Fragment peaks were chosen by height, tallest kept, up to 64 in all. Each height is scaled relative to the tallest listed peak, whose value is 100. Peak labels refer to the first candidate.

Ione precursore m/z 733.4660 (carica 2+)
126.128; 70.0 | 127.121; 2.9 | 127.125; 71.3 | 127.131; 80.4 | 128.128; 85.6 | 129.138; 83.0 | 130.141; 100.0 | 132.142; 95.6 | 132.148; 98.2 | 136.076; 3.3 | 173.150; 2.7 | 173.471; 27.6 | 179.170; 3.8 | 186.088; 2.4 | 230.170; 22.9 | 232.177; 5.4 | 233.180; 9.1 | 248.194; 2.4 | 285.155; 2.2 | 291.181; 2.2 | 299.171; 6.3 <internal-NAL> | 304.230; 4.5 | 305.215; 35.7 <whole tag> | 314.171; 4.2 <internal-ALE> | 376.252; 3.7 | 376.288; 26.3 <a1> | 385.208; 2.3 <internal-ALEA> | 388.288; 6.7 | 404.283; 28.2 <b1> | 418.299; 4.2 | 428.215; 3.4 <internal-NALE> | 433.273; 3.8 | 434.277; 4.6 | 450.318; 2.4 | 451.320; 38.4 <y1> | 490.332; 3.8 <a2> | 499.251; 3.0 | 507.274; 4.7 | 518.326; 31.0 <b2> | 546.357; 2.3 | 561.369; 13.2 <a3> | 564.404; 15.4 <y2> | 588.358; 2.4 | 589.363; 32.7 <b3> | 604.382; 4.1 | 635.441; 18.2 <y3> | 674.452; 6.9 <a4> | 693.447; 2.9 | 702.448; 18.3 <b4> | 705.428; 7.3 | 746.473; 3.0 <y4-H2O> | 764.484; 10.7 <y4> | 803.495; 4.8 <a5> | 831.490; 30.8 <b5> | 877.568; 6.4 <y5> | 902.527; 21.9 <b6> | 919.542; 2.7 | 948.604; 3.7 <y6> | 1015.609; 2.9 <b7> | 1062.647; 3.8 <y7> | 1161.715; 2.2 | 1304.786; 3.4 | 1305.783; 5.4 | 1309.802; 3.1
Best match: (itraq8)-VNALEALK(itraq8)
Probability: 99%
Modifications: an iTRAQ 8-plex tag on the N-terminus and an iTRAQ 8-plex tag on K8
Formula: C52[13C]14H116N16[15N]2O18
Precursor mass error: +3.3 ppm
Bond coverage: 7 of 7
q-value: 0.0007
Taxon: Saccharomyces cerevisiae
Residues whose order the peaks leave open: none

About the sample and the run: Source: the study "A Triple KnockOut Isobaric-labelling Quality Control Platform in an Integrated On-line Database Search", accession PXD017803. Taxonomy: Saccharomyces cerevisiae. The study presents a quality control platform for isobaric-tag (TMTpro) quantification built on a Triple Knock-Out yeast digest standard, in which knockout channels reveal ratio compression from ion interference. Labelled standard digests are acquired with different acquisition methods to compare interference and instrument performance. Enzymatic digestion was performed using trypsin. Fragmentation mode: HCD.